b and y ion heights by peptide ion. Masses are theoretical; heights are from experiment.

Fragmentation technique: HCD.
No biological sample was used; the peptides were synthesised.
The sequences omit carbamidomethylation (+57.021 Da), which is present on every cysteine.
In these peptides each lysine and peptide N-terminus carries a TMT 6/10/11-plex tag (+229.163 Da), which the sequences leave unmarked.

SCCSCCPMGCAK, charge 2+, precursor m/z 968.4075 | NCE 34
- 317.202 | 210 b1
- 376.276 | 500 y1
- 447.313 | 310 y2
- 477.233 | 160 b2
- 607.344 | 190 y3
- 637.264 | 160 b3
- 664.365 | 610 y4
- 724.296 | 170 b4
- 795.405 | 130 y5
- 884.326 | 290 b5
- 892.458 | 1000 y6
- 1044.357 | 650 b6
- 1052.489 | 320 y7
- 1212.520 | 150 y8
- 1272.450 | 220 b8
- 1299.552 | 130 y9
- 1329.472 | 140 b9
- 1459.582 | 100 y10
- 1489.502 | 160 b10
- 1560.539 | 90 b11
- 1619.613 | 100 y11

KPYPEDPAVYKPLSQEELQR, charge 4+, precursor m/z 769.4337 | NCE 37
- 175.119 | 120 y1
- 294.218 | 190 b1(2+)
- 303.178 | 20 y2
- 342.744 | 40 b2(2+)
- 416.262 | 70 y3
- 424.276 | 270 b3(2+)
- 472.802 | 10 b4(2+)
- 537.323 | 120 b5(2+)
- 545.304 | 60 y4
- 550.291 | 10 y9(2+)
- 587.428 | 210 b1
- 594.837 | 1000 b6(2+)
- 643.363 | 60 b7(2+)
- 659.387 | 170 b11(3+)
- 674.347 | 20 y5
- 678.882 | 180 b8(2+)
- 728.416 | 100 b9(2+)
- 728.920 | 130 y10(2+)
- 729.432 | 90 b13(3+)
- 743.397 | 10 y17(3+)
- 758.443 | 10 b14(3+)
- 802.405 | 30 y6
- 809.948 | 40 b10(2+)
- 810.451 | 150 y11(2+)
- 844.144 | 30 b16(3+)
- 847.544 | 60 b3
- 859.986 | 80 y12(2+)
- 887.158 | 40 b17(3+)
- 889.437 | 80 y7
- 895.504 | 50 y13(2+)
- 944.031 | 690 y14(2+)
- 967.539 | 10 b19(3+)
- 988.577 | 30 b11(2+)
- 1001.544 | 60 y15(2+)
- 1002.521 | 50 y8
- 1066.065 | 20 y16(2+)
- 1073.640 | 20 b5
- 1099.574 | 430 y9
- 1114.592 | 120 y17(2+)
- 1188.667 | 80 b6
- 1196.123 | 10 y18(2+)
- 1244.650 | 70 y19(2+)
- 1356.756 | 10 b8
- 1455.825 | 10 b9
- 1456.832 | 30 y10
- 1619.895 | 20 y11

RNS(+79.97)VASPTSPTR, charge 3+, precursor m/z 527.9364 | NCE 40
- 175.119 | 580 y1
- 187.113 | 30 y3(2+)
- 193.639 | 240 b1(2+)
- 250.661 | 330 b2(2+)
- 276.167 | 60 y2
- 329.680 | 270 y6(2+)
- 334.160 | 180 b3(2+)
- 373.219 | 170 y3
- 386.271 | 50 b1
- 419.213 | 90 b5(2+)
- 460.251 | 290 y4
- 462.729 | 30 b6(2+)
- 500.314 | 60 b2
- 561.299 | 400 y5
- 658.352 | 1000 y6
- 745.384 | 490 y7
- 816.421 | 390 y8
- 915.489 | 200 y9